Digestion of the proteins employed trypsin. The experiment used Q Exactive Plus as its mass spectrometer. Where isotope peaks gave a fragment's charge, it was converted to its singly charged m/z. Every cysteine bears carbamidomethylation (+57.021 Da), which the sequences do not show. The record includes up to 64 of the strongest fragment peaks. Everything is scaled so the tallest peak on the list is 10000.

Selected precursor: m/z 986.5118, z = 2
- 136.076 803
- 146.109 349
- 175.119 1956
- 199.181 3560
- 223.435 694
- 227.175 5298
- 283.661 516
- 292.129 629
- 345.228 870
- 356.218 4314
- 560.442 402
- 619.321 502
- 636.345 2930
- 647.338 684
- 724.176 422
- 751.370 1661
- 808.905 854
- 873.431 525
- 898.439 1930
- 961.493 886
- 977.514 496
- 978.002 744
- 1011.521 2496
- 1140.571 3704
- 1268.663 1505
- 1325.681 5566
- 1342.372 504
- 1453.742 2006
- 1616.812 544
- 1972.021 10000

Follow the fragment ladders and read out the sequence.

The neutral mass is 1971.009 Da for the 2+ precursor at m/z 986.5118.

y ladder (C-terminus first), start = water + proton (19.018):
y1 175.119: +156.101 = R
y3 345.228: +170.109 = a gap that may be A + V, or G + L/I (this step gives no order)
y5 636.345: +291.117 = a gap that may be Q + Y (this step gives no order)
y6 751.370: +115.025 = D
y7 898.439: +147.069 = F
y8 1011.521: +113.082 = L/I
y9 1140.571: +129.050 = E
y10 1268.663: +128.092 = K
y11 1325.681: +57.018 = G
y12 1453.742: +128.061 = Q
y13 1616.812: +163.070 = Y
Between the last y ion and the whole peptide (MH+): 355.20 = unidentified residues

Series: b; read from: N-terminus; start: a proton (1.007):
b2 227.175: +226.168 = tentatively L/I + L/I
b3 356.218: +129.043 = E
b5 647.338: +291.120 = a gap that may be Q + Y (this step gives no order)
b? 961.493: +314.155 = a gap that may be K + W, or Q + W (this step gives no order)

From these steps alone: [226.168]EYQGKELFD[291.117][170.109]R. Any L could be I.

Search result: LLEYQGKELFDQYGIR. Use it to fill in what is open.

The gap of 226.168 is LL, calculated 226.168.
The gap of 291.117 is QY, calculated 291.122.
The gap of 170.109 is GI, calculated 170.106.
Total: 1971.010 Da calculated, 1971.009 Da from the precursor.

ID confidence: 99%
Peak annotations: 1972.021 (precursor) | 1325.681 (y11) | 227.175 (b2) | 356.218 (b3) | 1140.571 (y9) | 199.181 (a2) | 636.345 (y5) | 1011.521 (y8) | 1453.742 (y12) | 175.119 (y1) | 898.439 (y7) | 751.370 (y6) | 1268.663 (y10) | 961.493 (b8) | 345.228 (y3) | 808.905 (y13^2+) | 136.076 (imm(Y)) | 978.002 (precursor-NH3^2+) | 647.338 (b5) | 292.129 (internal YQ) | 1616.812 (y13) | 873.431 (y14^2+) | 619.321 (y5-NH3) | 977.514 (precursor-H2O^2+)